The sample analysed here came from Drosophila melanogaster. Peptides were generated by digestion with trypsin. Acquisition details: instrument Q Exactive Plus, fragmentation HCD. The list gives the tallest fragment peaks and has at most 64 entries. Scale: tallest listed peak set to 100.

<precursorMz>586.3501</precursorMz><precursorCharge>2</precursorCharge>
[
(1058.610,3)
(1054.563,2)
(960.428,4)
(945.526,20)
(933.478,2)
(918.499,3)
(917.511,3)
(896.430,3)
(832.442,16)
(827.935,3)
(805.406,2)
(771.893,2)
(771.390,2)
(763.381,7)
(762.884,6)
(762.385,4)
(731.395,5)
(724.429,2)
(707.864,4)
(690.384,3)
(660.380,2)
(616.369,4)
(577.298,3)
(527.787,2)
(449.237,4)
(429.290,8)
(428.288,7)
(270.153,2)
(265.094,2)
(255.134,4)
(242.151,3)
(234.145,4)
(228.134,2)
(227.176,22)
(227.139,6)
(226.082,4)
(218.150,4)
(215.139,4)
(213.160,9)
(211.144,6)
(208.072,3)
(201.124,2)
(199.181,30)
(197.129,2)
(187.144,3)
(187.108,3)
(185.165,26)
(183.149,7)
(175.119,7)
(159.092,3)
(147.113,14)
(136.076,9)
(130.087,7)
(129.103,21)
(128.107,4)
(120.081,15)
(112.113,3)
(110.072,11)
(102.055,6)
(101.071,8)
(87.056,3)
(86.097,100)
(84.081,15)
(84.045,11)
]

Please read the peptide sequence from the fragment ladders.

A precursor at m/z 586.3501 with charge 2+ means a neutral mass of 1170.686 Da.

Series: y; read from: C-terminus; start: water plus a proton (19.018):
y1 147.113: +128.095 = K
y? 616.369: +469.256 = an open gap
y? 731.395: +115.026 = D
y? 832.442: +101.047 = T
y? 945.526: +113.084 = L/I
y? 1058.610: +113.084 = L/I
Last y ion to whole peptide (MH+): 113.08 = L/I

Reading, N- to C-terminus: LLLTD[469.256]K (unresolved stretches are given as masses). Each L may be isoleucine.

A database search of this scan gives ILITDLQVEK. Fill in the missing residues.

469.256: LQVE, 469.254 by calculation
The whole peptide comes to 1170.686 Da, against 1170.686 measured.

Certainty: 0.99
Explained peaks: E-H2O immonium 84.045 | K-NH3 immonium 84.081 | L/I immonium 86.097 | Q immonium 101.071 | E immonium 102.055 | y1-H2O 129.103 | y1-NH3 130.087 | y1 147.113 | int. IT-CO 187.144 | int. IT-H2O 197.129 | a2 199.181 | int. IT 215.139 | b2 227.176 | int. QV 228.134 | int. LQ 242.151 | y5 616.369 | y6 731.395 | y7 832.442 | y8 945.526 | y9 1058.610